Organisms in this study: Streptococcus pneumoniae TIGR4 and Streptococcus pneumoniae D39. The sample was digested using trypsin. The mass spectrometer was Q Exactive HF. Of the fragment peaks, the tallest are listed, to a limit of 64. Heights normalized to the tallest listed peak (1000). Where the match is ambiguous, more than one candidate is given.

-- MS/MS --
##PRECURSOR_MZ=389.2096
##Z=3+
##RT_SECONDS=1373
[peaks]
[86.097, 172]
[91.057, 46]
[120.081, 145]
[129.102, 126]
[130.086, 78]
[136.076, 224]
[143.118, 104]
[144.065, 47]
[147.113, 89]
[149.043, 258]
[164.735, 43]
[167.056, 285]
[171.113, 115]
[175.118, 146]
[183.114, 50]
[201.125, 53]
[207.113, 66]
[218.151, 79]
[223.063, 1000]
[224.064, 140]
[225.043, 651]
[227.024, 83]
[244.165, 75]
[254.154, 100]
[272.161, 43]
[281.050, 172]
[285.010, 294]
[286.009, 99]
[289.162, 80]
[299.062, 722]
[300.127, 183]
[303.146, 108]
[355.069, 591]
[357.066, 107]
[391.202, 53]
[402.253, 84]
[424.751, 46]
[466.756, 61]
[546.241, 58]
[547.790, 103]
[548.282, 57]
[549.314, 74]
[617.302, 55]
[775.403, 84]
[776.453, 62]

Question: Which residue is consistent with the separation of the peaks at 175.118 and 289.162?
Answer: The gap amounts to 114.044; the matching residue is asparagine (N) at residue mass 114.043.

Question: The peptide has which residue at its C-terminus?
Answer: Arginine (R).

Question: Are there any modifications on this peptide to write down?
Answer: No.

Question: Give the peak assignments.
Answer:
86.10 → imm. L/I
120.08 → imm. F
136.08 → imm. Y
175.12 → y1
207.11 → a2
289.16 → y2
391.20 → b3
547.79 → y8^2+
549.31 → y4
617.30 → b5
775.40 → y6

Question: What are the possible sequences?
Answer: AYRPEFINR 0.99

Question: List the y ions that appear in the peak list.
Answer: y1, y2, y4, y6 and y8.

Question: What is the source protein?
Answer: ATP-dependent Clp protease, ATP-binding subunit (SPD_2022, A0A0H2ZP24, Streptococcus pneumoniae), residues 700 to 708.

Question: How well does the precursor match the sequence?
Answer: The expected m/z is 389.2086, making the error +2.6 ppm.